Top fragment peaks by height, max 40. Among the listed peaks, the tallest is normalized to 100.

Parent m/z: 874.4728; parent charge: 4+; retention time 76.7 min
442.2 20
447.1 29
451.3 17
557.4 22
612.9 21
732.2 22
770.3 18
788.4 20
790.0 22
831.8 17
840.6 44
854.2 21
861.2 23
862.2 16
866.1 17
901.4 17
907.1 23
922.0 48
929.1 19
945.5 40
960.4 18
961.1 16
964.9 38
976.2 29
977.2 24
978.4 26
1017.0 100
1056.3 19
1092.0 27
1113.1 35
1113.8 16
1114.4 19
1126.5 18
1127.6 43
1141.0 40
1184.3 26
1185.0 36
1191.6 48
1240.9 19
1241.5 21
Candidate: not identified

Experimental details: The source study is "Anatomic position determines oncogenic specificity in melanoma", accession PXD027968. Organism: Homo sapiens. Experimental condition: strain: WM3918; material: melanoma cells; genotype: CRKL overexpression; extract: anti-V5 immunoprecipitation; multiplexed groups: V5-tagged CRKL bait (6 replicates) and untagged CRKL control (5 replicates). enzyme=trypsin. Fragment spectra were generated by CID and measured on Orbitrap Fusion Lumos. Fragment masses are of low resolution, good to about 0.5 m/z.